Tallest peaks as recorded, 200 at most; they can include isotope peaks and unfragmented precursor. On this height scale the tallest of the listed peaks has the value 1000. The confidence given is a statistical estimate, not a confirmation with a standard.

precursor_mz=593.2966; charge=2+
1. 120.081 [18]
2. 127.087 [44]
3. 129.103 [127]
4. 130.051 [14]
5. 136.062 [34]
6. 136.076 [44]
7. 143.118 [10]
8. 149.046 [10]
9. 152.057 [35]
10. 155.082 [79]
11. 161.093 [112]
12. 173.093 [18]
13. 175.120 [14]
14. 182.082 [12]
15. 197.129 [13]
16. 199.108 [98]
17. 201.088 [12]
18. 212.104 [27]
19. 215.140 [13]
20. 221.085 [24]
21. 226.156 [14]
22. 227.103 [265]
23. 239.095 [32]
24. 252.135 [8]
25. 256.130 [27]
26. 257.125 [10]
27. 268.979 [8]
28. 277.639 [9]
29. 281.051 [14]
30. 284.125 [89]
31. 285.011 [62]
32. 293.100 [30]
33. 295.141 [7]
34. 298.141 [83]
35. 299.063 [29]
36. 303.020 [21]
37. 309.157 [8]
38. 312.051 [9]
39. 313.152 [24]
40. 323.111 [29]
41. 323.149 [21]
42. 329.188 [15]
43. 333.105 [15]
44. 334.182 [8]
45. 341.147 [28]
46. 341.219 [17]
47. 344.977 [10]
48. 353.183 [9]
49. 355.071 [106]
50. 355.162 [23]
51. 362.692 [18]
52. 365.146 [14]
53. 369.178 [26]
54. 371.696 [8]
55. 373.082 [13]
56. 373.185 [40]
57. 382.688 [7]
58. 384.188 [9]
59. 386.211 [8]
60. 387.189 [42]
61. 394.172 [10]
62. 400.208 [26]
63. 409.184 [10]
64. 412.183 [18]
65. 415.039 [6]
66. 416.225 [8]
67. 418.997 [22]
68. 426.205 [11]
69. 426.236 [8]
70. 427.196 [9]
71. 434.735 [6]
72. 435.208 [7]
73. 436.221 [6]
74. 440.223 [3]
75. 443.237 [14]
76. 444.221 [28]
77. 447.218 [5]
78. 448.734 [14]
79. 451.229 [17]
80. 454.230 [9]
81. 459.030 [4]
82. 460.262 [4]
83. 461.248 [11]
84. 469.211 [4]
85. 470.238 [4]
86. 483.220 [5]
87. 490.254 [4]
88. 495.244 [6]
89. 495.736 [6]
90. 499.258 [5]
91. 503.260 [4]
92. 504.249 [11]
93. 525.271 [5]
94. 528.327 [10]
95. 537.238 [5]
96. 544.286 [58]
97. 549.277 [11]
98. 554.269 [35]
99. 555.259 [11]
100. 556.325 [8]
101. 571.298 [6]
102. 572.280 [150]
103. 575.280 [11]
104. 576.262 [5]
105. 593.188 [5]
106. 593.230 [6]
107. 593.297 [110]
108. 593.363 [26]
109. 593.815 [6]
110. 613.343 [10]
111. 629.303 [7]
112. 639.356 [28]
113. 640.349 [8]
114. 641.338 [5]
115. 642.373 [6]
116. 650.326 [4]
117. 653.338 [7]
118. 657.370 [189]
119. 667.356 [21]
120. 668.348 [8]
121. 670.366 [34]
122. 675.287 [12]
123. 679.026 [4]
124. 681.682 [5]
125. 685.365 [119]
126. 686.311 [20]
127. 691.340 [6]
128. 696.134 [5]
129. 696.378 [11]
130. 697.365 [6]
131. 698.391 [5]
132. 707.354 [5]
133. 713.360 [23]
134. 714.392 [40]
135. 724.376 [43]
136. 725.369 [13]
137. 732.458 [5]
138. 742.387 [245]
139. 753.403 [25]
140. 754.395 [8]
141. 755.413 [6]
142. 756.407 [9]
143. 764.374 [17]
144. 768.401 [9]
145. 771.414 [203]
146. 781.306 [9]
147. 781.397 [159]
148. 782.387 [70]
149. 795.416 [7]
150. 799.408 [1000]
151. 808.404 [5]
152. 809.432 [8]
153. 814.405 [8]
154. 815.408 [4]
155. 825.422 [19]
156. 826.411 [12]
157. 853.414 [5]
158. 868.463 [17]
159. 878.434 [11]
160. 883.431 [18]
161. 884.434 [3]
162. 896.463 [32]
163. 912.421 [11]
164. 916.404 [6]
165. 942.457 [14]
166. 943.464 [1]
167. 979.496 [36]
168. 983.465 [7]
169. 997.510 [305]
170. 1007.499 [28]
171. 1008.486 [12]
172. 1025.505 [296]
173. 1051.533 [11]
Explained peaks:
mz,ion
161.093,y(2) +AA
387.189,y(4) +PE
373.185,b(3) +ESR
444.221,b(4) +A
572.280,b(5) +Q
685.365,b(6) +L
742.387,b(7) +G
371.696,b(7)++
799.408,b(8) +G
400.208,b(8)++
896.463,b(9) +P
448.734,b(9)++
1025.505,b(10) +E
369.178,y(4)-H2O
483.220,y(6)-H2O
427.196,b(4)-NH3
554.269,b(5)-H2O
555.259,b(5)-NH3
667.356,b(6)-H2O
334.182,b(6)-H2O++
724.376,b(7)-H2O
362.692,b(7)-H2O++
781.397,b(8)-H2O
782.387,b(8)-NH3
440.223,b(9)-NH3++
1007.499,b(10)-H2O
1008.486,b(10)-NH3
504.249,b(10)-H2O++
416.225,a(4)
544.286,a(5)
657.370,a(6)
714.392,a(7)
771.414,a(8)
868.463,a(9)
997.510,a(10)
593.297,prec++
127.087,internal GP-CO
155.082,internal GP
173.093,internal EA-CO
199.108,internal PE-CO
201.088,internal EA
212.104,internal GGP
227.103,internal PE
284.125,internal GPE
298.141,internal PEA
341.147,internal GGPE
355.162,internal GPEA
443.237,internal SRAQ
First choice: ESRAQLGGPEAA
Certainty: 99%
Modifications: none
Calculated monoisotopic mass: 1184.5786 Da
Intensity explained: 71%
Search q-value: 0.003
Source protein: Heat shock protein beta-1 (HSPB1, P04792)
Taxon: Homo sapiens
Neutral mass: 1184.579 Da

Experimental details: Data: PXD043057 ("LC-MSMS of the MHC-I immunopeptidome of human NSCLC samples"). The sample was sourced from Homo sapiens. Conditions of this sample: material: lung tumor tissue; clinical group: non-small cell lung carcinoma; extract: MHC class I immunoprecipitation (W6/32), eluted peptides. Take into account that no protease digestion was applied to these peptides. Spectrometer: orbitrap.